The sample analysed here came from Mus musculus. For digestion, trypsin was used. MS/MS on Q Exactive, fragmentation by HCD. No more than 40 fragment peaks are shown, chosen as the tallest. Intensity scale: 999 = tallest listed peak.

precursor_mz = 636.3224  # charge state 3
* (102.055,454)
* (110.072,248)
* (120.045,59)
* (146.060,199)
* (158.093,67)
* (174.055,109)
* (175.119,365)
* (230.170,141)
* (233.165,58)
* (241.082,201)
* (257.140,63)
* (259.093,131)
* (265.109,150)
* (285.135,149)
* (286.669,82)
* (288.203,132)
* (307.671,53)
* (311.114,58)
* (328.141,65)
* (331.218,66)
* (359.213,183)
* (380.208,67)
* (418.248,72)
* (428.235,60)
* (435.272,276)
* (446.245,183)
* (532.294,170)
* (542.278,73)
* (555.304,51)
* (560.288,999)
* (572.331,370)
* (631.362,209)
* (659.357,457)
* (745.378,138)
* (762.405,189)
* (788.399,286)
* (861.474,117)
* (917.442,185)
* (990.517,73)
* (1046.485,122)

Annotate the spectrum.
- 175.119: y1
- 288.203: y2
- 435.272: y3
- 572.331: y4
- 286.669: y4²⁺
- 762.405: y5
- 861.474: y6
- 990.517: y7
- 359.213: b1
- 446.245: b2
- 560.288: b3
- 659.357: b4
- 788.399: b5
- 917.442: b6
- 1046.485: b7
- 158.093: y1-NH3
- 555.304: y4-NH3
- 745.378: y5-NH3
- 428.235: b2-H2O
- 542.278: b3-H2O
- 331.218: a1
- 418.248: a2
- 532.294: a3
- 631.362: a4
- 241.082: internal EE-H2O
- 257.140: internal HF-CO
- 259.093: internal EE
- 285.135: internal HF
- 328.141: internal W[Trp->Kynurenin]H
- 102.055: immonium E
- 110.072: immonium H
- 230.170: cleaved tag

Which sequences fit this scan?
[TMT6plex]-ESNVEEEVW[Trp->Kynurenin]HFLR
ID confidence: 90%

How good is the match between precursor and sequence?
Error in ppm: +1.6 (calculated m/z 636.3214).